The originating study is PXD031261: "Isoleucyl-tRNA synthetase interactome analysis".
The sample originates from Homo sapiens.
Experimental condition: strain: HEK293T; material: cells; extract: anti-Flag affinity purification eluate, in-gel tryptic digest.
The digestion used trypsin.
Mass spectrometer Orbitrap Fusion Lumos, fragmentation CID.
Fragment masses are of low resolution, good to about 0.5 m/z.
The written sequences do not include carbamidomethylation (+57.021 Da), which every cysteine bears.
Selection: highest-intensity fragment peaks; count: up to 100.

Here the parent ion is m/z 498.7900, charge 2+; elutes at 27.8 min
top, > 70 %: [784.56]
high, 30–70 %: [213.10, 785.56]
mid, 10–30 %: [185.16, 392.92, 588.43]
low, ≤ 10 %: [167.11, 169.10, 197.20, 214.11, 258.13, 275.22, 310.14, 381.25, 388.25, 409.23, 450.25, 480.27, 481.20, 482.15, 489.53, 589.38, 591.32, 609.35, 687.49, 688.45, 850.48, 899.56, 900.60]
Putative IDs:
#1 PDPVSIIQK (0.99)
Formula: C45H77N11O14 | Calculated mass: 995.5651 Da | Precursor mass error: +0.3 ppm | Matched intensity: 91% | Organism: Homo sapiens | Neutral mass: 995.565 Da | Specificity: one end was not made by the enzyme | Order not fixed by the main ion series: S5-I6
Fragment annotation: a2 185.16, b2 213.10, y2 275.22, b3 310.14, y3 388.25, y7(2+) 392.92, b4 409.23, y5 588.43, y5+i 589.38, b6-H2O 591.32, b6 609.35, y6 687.49, y6+i 688.45, y7 784.56, y7+i 785.56, b8 850.48, y8 899.56, y8+i 900.60